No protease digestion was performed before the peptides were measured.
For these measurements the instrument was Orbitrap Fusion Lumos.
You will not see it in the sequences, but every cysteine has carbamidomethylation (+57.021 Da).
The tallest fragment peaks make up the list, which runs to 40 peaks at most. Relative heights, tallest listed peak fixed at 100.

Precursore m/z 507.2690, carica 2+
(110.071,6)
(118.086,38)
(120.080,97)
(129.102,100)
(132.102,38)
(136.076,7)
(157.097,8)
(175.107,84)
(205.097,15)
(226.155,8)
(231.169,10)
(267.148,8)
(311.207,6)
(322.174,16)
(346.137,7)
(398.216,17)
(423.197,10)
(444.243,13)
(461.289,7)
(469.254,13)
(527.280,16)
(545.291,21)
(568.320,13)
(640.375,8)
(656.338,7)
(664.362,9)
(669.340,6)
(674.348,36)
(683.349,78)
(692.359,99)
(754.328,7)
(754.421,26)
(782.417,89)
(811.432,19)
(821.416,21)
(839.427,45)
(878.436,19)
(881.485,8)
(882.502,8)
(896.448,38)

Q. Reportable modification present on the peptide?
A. Negative.

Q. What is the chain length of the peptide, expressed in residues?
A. Length: 9 residues.

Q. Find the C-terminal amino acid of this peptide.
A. Residue: valine (V).

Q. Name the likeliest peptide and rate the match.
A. KSIDTFFGV (firm)

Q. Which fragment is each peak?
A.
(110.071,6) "n/a"
(118.086,38) "y1"
(120.080,97) "Imm-F"
(129.102,100) "n/a"
(132.102,38) "n/a"
(136.076,7) "n/a"
(157.097,8) "y2-H2O"
(175.107,84) "y2"
(205.097,15) "internal FG"
(226.155,8) "n/a"
(231.169,10) "n/a"
(267.148,8) "n/a"
(311.207,6) "b3-H2O"
(322.174,16) "y3"
(346.137,7) "n/a"
(398.216,17) "n/a"
(423.197,10) "n/a"
(444.243,13) "b4"
(461.289,7) "n/a"
(469.254,13) "n/a"
(527.280,16) "b5-H2O"
(545.291,21) "b5"
(568.320,13) "n/a"
(640.375,8) "n/a"
(656.338,7) "n/a"
(664.362,9) "a6"
(669.340,6) "n/a"
(674.348,36) "b6-H2O"
(683.349,78) "n/a"
(692.359,99) "b6"
(754.328,7) "n/a"
(754.421,26) "n/a"
(782.417,89) "n/a"
(811.432,19) "a7"
(821.416,21) "b7-H2O"
(839.427,45) "b7"
(878.436,19) "b8-H2O"
(881.485,8) "n/a"
(882.502,8) "n/a"
(896.448,38) "b8"

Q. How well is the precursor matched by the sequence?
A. Calc. m/z 507.2687, error +0.5 ppm.

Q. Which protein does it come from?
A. Ribonuclease H2 subunit B (RNASEH2B, Q5TBB1, Homo sapiens), residues 295 to 303.

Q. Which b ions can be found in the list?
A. b4, b5, b6, b7 and b8.

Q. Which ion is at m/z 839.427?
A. m/z 839.427 is labelled b7, which refers to the first 7 residues (KSIDTFF), charge 1+.